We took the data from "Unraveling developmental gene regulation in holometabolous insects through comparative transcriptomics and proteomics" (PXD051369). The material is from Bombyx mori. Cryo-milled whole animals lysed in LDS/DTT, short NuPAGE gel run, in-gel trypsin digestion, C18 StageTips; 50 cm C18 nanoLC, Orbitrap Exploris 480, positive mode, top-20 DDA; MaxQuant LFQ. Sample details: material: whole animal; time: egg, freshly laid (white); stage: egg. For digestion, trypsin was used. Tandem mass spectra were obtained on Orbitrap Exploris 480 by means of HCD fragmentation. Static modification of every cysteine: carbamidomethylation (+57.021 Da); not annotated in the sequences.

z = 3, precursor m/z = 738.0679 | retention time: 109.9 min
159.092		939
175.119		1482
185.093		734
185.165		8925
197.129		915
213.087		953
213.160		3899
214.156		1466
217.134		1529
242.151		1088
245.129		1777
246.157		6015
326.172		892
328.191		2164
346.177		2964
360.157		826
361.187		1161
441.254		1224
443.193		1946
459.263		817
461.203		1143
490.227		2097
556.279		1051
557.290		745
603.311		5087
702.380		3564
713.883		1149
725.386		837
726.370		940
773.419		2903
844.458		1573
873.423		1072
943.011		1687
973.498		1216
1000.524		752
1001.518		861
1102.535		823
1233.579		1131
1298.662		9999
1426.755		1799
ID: VLDPFTIKPLDEAAVLEN(deam)AR (prob. 0.99)
Modifications: deamidation on N18; Formula: C100H162N24O32; Calculated mass: 2211.1787 Da; Error: +1.4 ppm; Matched intensity: 83%; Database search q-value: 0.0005; Protein match: transketolase (692848, Q2F645); Organism: Bombyx mori; Observed mass: 2211.182 Da
Explained peaks:
m/z 175.119: y1
m/z 246.157: y2
m/z 361.187: y3
m/z 490.227: y4
m/z 603.311: y5
m/z 702.380: y6
m/z 773.419: y7
m/z 844.458: y8
m/z 973.498: y9
m/z 1298.662: y12
m/z 1426.755: y13
m/z 713.883: y13++
m/z 943.011: y17++
m/z 1000.524: y18++
m/z 213.160: b2
m/z 328.191: b3
m/z 185.165: a2
m/z 185.093: internal DP-CO
m/z 213.087: internal DP
m/z 217.134: internal PF-CO
m/z 242.151: internal AAV
m/z 245.129: internal PF
m/z 326.172: internal LDP
m/z 346.177: internal PFT
m/z 360.157: internal DPF
m/z 459.263: internal PFTI
m/z 461.203: internal DPFT